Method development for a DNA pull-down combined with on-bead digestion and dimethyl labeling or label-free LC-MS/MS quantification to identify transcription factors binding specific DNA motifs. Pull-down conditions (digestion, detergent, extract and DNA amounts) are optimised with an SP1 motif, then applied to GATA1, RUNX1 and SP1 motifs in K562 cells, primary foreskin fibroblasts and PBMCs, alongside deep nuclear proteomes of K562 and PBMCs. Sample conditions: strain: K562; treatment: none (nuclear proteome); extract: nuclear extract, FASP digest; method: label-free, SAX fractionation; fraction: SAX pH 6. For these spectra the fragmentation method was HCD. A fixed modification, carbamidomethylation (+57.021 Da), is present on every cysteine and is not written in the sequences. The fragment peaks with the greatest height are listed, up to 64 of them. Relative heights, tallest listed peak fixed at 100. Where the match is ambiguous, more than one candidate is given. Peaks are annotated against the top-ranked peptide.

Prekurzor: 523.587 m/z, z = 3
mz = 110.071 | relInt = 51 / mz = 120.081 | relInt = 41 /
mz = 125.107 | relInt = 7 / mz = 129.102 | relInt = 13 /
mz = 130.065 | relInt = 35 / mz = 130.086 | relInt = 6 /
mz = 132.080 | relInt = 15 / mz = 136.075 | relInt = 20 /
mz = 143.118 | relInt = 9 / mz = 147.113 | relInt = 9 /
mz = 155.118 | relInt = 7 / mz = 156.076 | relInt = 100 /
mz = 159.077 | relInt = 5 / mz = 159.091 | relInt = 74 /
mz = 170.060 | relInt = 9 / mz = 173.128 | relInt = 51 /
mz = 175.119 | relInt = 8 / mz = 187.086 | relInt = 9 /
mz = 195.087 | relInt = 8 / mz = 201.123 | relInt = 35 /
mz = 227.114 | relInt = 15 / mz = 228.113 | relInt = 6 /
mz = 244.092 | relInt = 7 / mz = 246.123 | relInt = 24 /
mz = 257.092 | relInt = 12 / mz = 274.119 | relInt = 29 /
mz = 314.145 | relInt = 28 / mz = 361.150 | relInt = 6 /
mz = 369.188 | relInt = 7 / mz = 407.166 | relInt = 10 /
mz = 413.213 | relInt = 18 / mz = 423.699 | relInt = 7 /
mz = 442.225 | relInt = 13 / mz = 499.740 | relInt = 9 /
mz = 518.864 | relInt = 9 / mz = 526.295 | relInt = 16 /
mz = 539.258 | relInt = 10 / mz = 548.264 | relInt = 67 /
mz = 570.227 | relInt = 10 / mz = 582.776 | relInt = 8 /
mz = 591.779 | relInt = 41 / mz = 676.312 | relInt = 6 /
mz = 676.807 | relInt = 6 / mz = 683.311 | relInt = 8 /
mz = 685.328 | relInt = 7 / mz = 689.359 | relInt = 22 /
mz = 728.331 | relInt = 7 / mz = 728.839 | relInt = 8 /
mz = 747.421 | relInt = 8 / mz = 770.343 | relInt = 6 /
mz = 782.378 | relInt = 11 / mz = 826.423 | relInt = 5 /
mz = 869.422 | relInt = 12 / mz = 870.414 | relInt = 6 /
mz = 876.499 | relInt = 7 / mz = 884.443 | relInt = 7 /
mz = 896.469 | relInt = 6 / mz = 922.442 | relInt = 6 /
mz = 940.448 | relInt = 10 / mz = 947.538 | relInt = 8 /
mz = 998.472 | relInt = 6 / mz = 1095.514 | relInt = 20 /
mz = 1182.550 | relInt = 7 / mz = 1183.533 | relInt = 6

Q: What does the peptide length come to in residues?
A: Number of residues: 14.

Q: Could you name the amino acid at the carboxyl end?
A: The residue is histidine (H).

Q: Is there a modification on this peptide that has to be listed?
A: Nope.

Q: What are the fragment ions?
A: [(156.076, "y1 +H"), (227.114, "y2 +A"), (314.145, "y3 +S"), (413.213, "y4 +V"), (526.295, "y5 +L"), (689.359, "y6 +Y"), (826.423, "y7 +H"), (442.225, "y8(2+) +G"), (998.472, "y9 +D"), (499.740, "y9(2+)"), (1095.514, "y10 +P"), (548.264, "y10(2+)"), (1182.550, "y11 +S"), (591.779, "y11(2+)"), (728.331, "y13(2+) +SW"), (201.123, "b2 +LS"), (539.258, "y10-H2O(2+)"), (582.776, "y11-H2O(2+)"), (369.188, "b3-H2O"), (173.128, "a2"), (159.077, "int(SA)"), (195.087, "int(GH)"), (246.123, "int(SW-CO)"), (274.119, "int(SW)"), (361.150, "int(SWS)"), (407.166, "int(PDGH)"), (570.227, "int(PDGHY)"), (683.311, "int(PDGHYL)"), (110.071, "H immonium"), (136.075, "Y immonium"), (159.091, "W immonium")]

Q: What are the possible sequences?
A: LSWSPDGHYLVSAH (near certain, 99%)

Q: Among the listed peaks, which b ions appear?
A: b2.

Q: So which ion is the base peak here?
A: m/z 156.076 is y1: the last residue (H), charge 1+.

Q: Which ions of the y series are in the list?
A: y1, y2, y3, y4, y5, y6, y7, y8, y9, y10, y11 and y13.